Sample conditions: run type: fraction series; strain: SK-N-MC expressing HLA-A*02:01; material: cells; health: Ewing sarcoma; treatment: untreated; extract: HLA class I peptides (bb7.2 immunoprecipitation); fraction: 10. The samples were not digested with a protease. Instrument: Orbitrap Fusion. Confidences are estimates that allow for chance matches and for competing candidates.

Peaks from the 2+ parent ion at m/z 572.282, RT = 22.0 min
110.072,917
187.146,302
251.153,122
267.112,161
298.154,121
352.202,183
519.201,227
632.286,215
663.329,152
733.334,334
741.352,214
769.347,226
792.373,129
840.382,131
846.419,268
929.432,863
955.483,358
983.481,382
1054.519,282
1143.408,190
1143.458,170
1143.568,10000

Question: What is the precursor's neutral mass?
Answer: By the relation M = (m/z − 1.00728) × 2, M is 1142.549 Da.

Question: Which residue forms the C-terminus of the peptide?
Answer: The residue is alanine (A).

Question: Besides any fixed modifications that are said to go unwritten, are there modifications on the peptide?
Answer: Negative.

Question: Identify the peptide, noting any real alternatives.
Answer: TIHEHDLHAA
Reliability: 0.99

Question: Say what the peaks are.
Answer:
- y3, 298.154
- y6, 663.329
- y7, 792.373
- y8, 929.432
- b3, 352.202
- b6, 733.334
- b7, 846.419
- b8, 983.481
- b9, 1054.519
- a2, 187.146
- a8, 955.483
- parent, 1143.568
- HEHD internal, 519.201
- immonium H, 110.072

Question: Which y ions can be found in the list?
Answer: y3, y6, y7 and y8.

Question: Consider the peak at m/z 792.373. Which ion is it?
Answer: Identity of m/z 792.373: y7 - the last 7 residues (EHDLHAA), charge 1+.